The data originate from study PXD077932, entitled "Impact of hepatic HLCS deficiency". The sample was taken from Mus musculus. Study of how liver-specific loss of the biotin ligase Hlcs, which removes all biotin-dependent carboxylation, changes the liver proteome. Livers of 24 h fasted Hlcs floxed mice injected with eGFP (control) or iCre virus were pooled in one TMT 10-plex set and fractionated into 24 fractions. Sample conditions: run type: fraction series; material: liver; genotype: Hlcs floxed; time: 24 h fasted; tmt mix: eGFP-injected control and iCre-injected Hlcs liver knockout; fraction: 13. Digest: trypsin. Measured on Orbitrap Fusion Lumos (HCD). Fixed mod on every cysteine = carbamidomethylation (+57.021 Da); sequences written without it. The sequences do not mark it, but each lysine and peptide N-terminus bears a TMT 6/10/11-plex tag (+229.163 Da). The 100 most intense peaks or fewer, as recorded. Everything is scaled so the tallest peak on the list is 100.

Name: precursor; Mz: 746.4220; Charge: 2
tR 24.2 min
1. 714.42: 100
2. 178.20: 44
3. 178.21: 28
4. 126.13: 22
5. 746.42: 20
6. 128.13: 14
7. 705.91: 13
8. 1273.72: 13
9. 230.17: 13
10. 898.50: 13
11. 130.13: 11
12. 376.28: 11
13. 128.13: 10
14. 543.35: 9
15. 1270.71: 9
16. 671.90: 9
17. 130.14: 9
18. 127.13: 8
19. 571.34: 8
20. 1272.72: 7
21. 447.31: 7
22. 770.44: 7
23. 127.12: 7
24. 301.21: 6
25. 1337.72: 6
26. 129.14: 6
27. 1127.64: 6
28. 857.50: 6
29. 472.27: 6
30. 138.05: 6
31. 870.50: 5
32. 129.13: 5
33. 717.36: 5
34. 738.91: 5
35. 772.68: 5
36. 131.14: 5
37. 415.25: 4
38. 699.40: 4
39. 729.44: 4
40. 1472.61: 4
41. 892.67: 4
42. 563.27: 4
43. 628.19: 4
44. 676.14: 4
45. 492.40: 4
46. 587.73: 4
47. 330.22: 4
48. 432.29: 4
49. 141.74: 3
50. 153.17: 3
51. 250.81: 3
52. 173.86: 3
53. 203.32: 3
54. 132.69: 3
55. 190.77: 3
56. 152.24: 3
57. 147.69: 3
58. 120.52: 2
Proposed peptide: ANGVQAQM[+15.9949]AK
Match confidence: 0.99
Other candidates: none
Elemental formula: C57[13C]8H112N16[15N]2O19S
Error: +0.9 ppm
Cleavages seen: 9 of 9
Observed mass: 1490.829 Da
Ions assigned:
reporter 126.13
reporter 127.12
reporter 127.13
reporter 128.13
reporter 128.13
reporter 129.13
reporter 129.14
reporter 130.13
reporter 130.14
reporter 131.14
whole tag 230.17
b1 301.21
y1 376.28
b2 415.25
y2 447.31
b3 472.27
a4 543.35
b4 571.34
b5 699.40
prec-CH4SO++ 714.42
y5-CH4SO 729.44
prec++ 746.42
b6 770.44
y6-CH4SO 857.50
a7 870.50
b7 898.50
y9-CH4SO 1127.64